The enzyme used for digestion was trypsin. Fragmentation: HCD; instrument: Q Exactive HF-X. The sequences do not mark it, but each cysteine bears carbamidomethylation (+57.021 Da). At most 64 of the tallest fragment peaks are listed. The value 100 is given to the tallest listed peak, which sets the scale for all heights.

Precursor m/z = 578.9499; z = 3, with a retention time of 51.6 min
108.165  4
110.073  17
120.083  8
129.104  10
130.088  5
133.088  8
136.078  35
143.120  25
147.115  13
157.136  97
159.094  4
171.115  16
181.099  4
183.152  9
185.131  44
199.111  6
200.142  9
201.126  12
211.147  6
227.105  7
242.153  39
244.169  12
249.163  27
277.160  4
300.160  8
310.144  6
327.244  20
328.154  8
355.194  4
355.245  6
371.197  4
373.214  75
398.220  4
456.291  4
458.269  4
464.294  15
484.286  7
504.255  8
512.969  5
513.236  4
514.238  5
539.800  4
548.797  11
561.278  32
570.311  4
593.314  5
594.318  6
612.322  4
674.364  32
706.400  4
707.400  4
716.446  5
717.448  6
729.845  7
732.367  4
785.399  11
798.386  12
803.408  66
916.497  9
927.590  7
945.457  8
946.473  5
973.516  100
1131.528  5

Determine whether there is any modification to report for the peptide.
Nope.

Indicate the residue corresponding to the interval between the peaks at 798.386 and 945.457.
Gap 147.071: phenylalanine (F), residue mass 147.068.

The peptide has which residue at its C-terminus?
K, lysine.

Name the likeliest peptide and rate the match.
IYPTEWFGEVDNHK
Probability correct: 99%

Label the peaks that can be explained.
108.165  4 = ?
110.073  17 = immonium H
120.083  8 = immonium F
129.104  10 = y1-18
130.088  5 = y1-17
133.088  8 = ?
136.078  35 = immonium Y
143.120  25 = ?
147.115  13 = y1
157.136  97 = ?
159.094  4 = immonium W
171.115  16 = ?
181.099  4 = ?
183.152  9 = ?
185.131  44 = ?
199.111  6 = ?
200.142  9 = ?
201.126  12 = ?
211.147  6 = ?
227.105  7 = ?
242.153  39 = ?
244.169  12 = ?
249.163  27 = a2
277.160  4 = b2
300.160  8 = ?
310.144  6 = ?
327.244  20 = ?
328.154  8 = ?
355.194  4 = ?
355.245  6 = ?
371.197  4 = ?
373.214  75 = ?
398.220  4 = y3
456.291  4 = ?
458.269  4 = ?
464.294  15 = ?
484.286  7 = ?
504.255  8 = ?
512.969  5 = ?
513.236  4 = ?
514.238  5 = ?
539.800  4 = ?
548.797  11 = ?
561.278  32 = ?
570.311  4 = ?
593.314  5 = ?
594.318  6 = y5-18
612.322  4 = y5
674.364  32 = ?
706.400  4 = ?
707.400  4 = ?
716.446  5 = ?
717.448  6 = ?
729.845  7 = y12^2
732.367  4 = ?
785.399  11 = ?
798.386  12 = y7
803.408  66 = ?
916.497  9 = ?
927.590  7 = ?
945.457  8 = y8
946.473  5 = ?
973.516  100 = ?
1131.528  5 = y9
Another precursor seems to contribute: ALGIELGMPEK, 2+, precursor 579.33. Ions: b2 185.131, b3 242.153, y3 373.214, b5 484.286, y4 504.255, y5 561.278, y6 674.364, y7 803.408, y8 916.497, y9 973.516